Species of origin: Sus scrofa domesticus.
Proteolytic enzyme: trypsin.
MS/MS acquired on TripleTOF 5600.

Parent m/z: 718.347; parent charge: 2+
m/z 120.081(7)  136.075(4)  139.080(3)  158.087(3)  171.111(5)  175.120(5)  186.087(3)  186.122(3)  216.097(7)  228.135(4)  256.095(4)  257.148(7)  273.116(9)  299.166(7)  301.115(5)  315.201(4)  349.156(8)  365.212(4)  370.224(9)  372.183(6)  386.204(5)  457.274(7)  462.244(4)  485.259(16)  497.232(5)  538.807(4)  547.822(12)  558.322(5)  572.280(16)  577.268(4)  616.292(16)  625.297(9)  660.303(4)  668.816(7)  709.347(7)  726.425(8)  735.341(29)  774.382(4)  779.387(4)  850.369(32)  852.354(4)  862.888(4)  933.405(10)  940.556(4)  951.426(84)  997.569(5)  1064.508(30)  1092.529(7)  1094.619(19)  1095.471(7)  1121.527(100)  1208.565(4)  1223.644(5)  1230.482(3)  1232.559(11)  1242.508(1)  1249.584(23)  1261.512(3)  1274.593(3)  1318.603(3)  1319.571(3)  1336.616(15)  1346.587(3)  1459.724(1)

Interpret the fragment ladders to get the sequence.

With m/z 718.347 and charge 2+, the precursor has a neutral mass of 1434.679 Da.

Start at 19.018 (water plus a proton) and follow the y series from the C-terminus:
y1 175.120: +156.102 = R
y3 485.259: +310.139 = possibly F + Y (order not shown)
y4 572.280: +87.021 = S
y5 735.341: +163.061 = Y
y6 850.369: +115.028 = D
y8 1064.508: +214.139 = possibly L/I + T (order not shown)
y9 1121.527: +57.019 = G
y10 1249.584: +128.057 = Q
y11 1336.616: +87.032 = S
From: last y ion; to: whole peptide (MH+); difference: 99.07 = V

b ladder (N-terminus first), start = proton (1.007):
b 372.183: +371.176 = a gap (residues unknown)
b 951.426: +579.243 = a gap (residues unknown)
From the last b ion to the whole peptide (MH+ - H2O): 466.25 = a gap (residues unknown)

These singly charged ions give only part of the sequence: VSQG{214.139}DYS{310.139}R.

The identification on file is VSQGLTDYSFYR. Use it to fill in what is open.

The gap of 214.139 is LT, calculated 214.132.
The gap of 310.139 is FY, calculated 310.132.
Peptide mass: 1434.678 Da (calculated).

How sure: 99%
What each peak is: 175.120 y1, 485.259 y3, 572.280 y4, 735.341 y5, 850.369 y6, 1064.508 y8, 1121.527 y9, 1249.584 y10, 625.297 y10^2, 1336.616 y11, 668.816 y11^2, 372.183 b4, 951.426 b9, 933.405 y7-H2O, 1232.559 y10-NH3, 616.292 y10-H2O^2, 1318.603 y11-H2O, 1319.571 y11-NH3, 660.303 y11-NH3^2, 709.347 prec-H2O^2, 171.111 internal GL, 186.087 internal QG, 216.097 internal SQ, 386.204 internal SQGL, 120.081 imm(F), 136.075 imm(Y)